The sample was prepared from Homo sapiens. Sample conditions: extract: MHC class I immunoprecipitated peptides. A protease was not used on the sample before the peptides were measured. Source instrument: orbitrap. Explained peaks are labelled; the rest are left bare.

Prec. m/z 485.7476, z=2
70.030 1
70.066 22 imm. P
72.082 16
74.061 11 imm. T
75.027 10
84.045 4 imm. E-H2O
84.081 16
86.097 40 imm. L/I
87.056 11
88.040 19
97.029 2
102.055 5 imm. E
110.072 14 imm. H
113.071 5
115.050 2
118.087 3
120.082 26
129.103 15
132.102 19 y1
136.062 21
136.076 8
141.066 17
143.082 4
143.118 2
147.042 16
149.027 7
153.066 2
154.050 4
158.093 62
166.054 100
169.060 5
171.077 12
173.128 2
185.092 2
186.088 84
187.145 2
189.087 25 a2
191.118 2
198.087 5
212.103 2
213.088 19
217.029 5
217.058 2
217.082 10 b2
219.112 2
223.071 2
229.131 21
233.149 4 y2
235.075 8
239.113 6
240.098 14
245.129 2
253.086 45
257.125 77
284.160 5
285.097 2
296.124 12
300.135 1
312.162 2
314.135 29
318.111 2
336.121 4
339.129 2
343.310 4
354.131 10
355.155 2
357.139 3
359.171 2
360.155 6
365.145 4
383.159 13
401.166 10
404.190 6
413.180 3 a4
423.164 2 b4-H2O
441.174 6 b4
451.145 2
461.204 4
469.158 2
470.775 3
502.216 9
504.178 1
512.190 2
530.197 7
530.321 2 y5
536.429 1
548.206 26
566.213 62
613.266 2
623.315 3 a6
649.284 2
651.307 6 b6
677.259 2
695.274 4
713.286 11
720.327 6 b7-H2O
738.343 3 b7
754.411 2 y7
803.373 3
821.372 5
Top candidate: SESHPLSTI - 90%
Chemical formula: C41H67N11O16
Calculated monoisotopic mass: 969.4767 Da
Precursor error: +4.0 ppm
Bonds covered: 5 of 8
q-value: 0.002
Source protein: Transcription factor TFIIIB component B'' homolog (BDP1, A6H8Y1)
Protein positions: 113-121
Species: Homo sapiens
Measured neutral mass: 969.481 Da
Order not shown by the fragments: S1-E2, S3-H4, P5-L6
Probably co-isolated: NAAFPDTSM[Oxidation], 2+, precursor 485.20. Ions: y1 166.054, b2 186.088, y2 253.086, b3 257.125, y3 354.131, y4 469.158, y5 566.213, y6 713.286